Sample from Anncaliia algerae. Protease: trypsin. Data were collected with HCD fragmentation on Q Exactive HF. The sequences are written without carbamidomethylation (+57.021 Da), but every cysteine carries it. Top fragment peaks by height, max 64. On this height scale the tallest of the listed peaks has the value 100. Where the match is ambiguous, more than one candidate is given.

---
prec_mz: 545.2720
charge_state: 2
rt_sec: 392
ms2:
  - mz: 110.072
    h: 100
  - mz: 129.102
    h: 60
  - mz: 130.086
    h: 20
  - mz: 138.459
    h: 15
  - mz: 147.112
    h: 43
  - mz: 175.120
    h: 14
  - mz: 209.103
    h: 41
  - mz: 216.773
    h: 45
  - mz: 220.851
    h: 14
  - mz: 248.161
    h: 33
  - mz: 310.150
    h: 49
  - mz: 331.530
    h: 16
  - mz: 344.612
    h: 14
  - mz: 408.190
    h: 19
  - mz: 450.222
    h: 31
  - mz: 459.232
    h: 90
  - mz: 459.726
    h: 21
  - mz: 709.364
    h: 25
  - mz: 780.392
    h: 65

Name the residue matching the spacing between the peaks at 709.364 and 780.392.
Difference 71.028, in line with alanine (A) (residue mass 71.037).

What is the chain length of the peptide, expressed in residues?
A total of 10 residues.

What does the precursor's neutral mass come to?
1088.529 Da = 2 × (m/z − 1.00728).

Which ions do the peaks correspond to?
147.112 y1 +K, 248.161 y2 +T, 408.190 y3 +C, 709.364 y6 +TSL, 780.392 y7 +A, 459.232 y8++ +H, 310.150 b3 +TAH, 129.102 y1-H2O, 130.086 y1-NH3, 450.222 y8-H2O++, 209.103 internal AH, 110.072 H immonium

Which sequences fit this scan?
{"TAHATSLCTK": 0.99}

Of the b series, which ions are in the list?
b3.

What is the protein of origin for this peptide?
Ribosomal protein S9 (H312_00476, A0A059F4S4), residues 11 to 20.

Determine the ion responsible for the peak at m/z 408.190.
m/z 408.190 = y3; the last 3 residues (CTK), charge 1+.